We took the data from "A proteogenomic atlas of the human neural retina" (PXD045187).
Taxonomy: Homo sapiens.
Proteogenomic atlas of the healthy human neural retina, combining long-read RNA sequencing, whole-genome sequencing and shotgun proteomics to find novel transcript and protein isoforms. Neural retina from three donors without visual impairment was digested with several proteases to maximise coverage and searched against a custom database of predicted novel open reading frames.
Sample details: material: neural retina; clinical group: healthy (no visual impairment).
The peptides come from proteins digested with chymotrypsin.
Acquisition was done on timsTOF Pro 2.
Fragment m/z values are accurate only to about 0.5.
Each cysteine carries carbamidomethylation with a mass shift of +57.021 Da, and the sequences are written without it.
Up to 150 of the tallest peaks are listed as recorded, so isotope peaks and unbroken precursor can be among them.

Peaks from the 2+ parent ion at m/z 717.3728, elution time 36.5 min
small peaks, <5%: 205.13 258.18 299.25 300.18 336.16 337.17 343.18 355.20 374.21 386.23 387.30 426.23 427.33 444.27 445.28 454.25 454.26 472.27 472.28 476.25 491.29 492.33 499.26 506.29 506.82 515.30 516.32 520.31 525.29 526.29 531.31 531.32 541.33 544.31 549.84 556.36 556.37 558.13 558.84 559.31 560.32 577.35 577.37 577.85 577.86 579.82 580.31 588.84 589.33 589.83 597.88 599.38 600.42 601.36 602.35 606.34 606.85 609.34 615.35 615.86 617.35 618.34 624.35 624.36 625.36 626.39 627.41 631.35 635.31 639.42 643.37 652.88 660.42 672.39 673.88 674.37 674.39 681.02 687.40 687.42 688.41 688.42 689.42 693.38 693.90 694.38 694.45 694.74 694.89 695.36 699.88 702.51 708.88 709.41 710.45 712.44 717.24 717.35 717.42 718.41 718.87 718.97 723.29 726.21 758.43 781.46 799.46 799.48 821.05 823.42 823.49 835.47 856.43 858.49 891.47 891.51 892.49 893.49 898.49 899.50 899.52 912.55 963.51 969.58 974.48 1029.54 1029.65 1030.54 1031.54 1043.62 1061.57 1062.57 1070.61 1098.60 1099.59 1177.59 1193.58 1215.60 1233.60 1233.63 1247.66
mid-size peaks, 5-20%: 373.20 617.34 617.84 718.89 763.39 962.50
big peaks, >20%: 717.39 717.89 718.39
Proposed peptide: SIGDVAKKLGEMW - 99%
Theoretical neutral mass: 1432.7384 Da
Mass error: -5.2 ppm
Backbone bonds with an ion: 12 of 12
Precursor neutral mass: 1432.731 Da
Residues the ladder does not order: none
Peaks accounted for:
- y1, 205.13
- y2, 336.16
- y5, 635.31
- y6, 763.39
- y7, 891.47
- y8, 962.50
- y9, 1061.57
- y9(2+), 531.31
- y10(2+), 588.84
- y11, 1233.63
- y11(2+), 617.34
- y12(2+), 673.88
- b3, 258.18
- b4, 373.20
- b5, 472.27
- b8, 799.48
- b9, 912.55
- b10, 969.58
- b11, 1098.60
- b12(2+), 615.35
- y9-H2O, 1043.62
- y11-H2O, 1215.60
- b4-H2O, 355.20
- b5-H2O, 454.26
- b6-H2O, 525.29
- b8-H2O, 781.46
- a5, 444.27
- a6, 515.30
- b4 13C, 374.21
- y8 13C, 963.51
- y9 13C, 1062.57
- b11 13C, 1099.59